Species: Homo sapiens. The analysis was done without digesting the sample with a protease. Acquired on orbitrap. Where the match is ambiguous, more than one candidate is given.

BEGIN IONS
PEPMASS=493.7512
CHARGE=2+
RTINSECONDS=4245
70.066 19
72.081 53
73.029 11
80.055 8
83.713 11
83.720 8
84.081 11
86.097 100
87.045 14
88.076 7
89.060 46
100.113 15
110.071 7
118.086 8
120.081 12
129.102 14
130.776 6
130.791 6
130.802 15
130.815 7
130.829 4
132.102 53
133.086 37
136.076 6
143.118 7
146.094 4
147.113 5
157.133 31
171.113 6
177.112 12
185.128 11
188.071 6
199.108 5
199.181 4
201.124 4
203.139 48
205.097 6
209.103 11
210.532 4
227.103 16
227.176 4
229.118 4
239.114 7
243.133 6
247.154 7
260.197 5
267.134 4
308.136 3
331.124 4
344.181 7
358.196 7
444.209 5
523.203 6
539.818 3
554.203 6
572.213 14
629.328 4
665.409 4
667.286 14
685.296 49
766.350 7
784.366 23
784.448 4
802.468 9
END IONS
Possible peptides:
- THSMDLVAL [almost certain, 99%]
Mods: none; Formula: C42H71N11O14S; Explained intensity: 48%; Bond coverage: 5 of 8; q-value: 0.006
Ions assigned:
* 72.08 = V immonium
* 86.10 = L/I immonium
* 110.07 = H immonium
* 132.10 = y1
* 143.12 = int VA-CO
* 171.11 = int VA
* 185.13 = y2-H2O
* 201.12 = int DL-CO
* 203.14 = y2
* 229.12 = int DL
* 239.11 = b2
* 308.14 = b3-H2O
* 554.20 = b5-H2O
* 572.21 = b5
* 667.29 = b6-H2O
* 685.30 = b6
* 766.35 = b7-H2O
* 784.37 = b7